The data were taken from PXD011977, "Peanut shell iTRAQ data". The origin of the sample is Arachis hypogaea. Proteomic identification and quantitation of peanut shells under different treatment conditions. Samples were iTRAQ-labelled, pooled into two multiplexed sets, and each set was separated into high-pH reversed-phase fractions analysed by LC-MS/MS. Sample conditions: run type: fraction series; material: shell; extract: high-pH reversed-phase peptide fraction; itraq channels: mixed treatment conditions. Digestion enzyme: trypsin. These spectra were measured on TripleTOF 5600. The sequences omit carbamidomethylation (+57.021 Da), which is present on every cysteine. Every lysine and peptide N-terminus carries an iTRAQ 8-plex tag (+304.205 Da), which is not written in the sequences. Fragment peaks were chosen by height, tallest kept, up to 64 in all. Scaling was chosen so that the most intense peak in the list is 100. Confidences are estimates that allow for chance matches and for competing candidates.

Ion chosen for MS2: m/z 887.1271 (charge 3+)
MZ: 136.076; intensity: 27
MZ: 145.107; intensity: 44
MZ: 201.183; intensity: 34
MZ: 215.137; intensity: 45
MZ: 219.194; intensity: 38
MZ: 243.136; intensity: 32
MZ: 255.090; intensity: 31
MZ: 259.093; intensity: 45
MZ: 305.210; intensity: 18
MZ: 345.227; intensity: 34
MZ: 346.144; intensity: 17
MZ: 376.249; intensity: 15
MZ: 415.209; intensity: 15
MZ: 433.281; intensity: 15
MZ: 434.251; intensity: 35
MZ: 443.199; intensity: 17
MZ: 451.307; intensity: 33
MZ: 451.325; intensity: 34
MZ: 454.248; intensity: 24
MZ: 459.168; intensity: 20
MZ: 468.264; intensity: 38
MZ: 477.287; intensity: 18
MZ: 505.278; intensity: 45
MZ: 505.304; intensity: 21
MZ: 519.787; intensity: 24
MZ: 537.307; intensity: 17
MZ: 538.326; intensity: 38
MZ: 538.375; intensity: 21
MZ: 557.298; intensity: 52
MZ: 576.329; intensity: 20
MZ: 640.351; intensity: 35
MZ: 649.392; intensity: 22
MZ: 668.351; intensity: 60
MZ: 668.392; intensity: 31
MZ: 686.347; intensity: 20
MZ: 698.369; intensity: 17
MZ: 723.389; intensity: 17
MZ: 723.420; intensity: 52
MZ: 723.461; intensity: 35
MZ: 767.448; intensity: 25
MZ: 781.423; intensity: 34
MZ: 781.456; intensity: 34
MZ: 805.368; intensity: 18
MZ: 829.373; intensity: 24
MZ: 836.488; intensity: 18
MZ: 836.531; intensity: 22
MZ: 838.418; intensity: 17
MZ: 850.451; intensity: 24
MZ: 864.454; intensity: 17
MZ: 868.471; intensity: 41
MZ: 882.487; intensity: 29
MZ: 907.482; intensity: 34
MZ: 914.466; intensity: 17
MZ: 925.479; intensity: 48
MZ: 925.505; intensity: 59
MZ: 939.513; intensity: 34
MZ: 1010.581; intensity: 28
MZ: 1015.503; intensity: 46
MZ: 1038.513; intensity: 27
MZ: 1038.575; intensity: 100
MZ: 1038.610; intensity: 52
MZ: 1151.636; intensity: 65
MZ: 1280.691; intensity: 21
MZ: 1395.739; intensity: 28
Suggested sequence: YSLVDGVIMNTFTDLEPDAVR
Probability correct: 0.99
Lower-ranked matches: none
Mods: only the fixed ones
Chemical formula: C111[13C]7H187N28[15N]O38S
Calculated mass: 2658.3518 Da
Matched intensity: 25%
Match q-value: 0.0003
Protein: Glycosyltransferase (Ahy_B02g057912, A0A445ADB1)
Location: 211-231
Measured neutral mass: 2658.359 Da
Residues the ladder does not order: Y1-L3, I8-F12, D14-L15, P17-D18, A19-R21
Peak annotations: 136.076 [immonium Y], 305.210 [whole tag], 345.227 [y3], 537.307 [b2-H2O], 557.298 [y5], 668.392 [b3], 686.347 [y6], 767.448 [b4], 781.423 [y7-H2O], 882.487 [b5], 914.466 [y8], 939.513 [b6], 1010.581 [a7], 1015.503 [y9], 1038.575 [b7]